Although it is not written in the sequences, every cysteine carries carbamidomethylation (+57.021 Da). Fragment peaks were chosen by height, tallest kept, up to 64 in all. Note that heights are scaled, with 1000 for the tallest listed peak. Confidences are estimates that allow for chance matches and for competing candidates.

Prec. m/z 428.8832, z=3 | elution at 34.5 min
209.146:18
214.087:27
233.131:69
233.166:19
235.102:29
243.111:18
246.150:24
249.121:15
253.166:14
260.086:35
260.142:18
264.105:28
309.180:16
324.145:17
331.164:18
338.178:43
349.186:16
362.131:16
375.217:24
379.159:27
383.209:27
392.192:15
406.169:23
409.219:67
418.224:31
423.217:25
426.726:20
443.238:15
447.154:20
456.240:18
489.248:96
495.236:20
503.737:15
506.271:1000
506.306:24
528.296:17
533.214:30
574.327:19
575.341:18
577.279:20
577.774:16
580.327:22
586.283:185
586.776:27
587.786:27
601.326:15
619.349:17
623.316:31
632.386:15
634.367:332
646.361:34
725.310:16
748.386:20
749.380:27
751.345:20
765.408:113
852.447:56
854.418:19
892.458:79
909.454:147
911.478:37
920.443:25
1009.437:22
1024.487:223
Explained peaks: a2 (233.166); int DGS (260.086); int MK (260.142); y6 2+ (383.209); y3-NH3 (392.192); y3 (409.219); prec-NH3 3+ (423.217); y7 2+ (426.726); y4-NH3 (489.248); y9-H2O 2+ (503.737); y4 (506.271); y10-H2O 2+ (577.279); y10-NH3 2+ (577.774); y10 2+ (586.283); y5 (634.367); y6-NH3 (748.386); y6 (765.408); y7 (852.447); y8 (909.454); y9 (1024.487)
Likeliest peptide: IFDGSMKPYAR, probability 99%
Mods: none
Formula: C58H89N15O16S
Matched intensity: 69%
Cleavages seen: 8 of 10
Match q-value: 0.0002
Protein match: TonB-linked outer membrane protein, SusC/RagA family (SAMN05444388_10231, A0A1M5IDF3)
Residues: 314-324
Observed mass: 1283.628 Da

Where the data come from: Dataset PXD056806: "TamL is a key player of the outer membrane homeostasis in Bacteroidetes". The sample was prepared from Flavobacterium johnsoniae. Experimental condition: medium: CYE medium. Proteins were cut into peptides with trypsin. The instrument in this experiment was timsTOF Pro.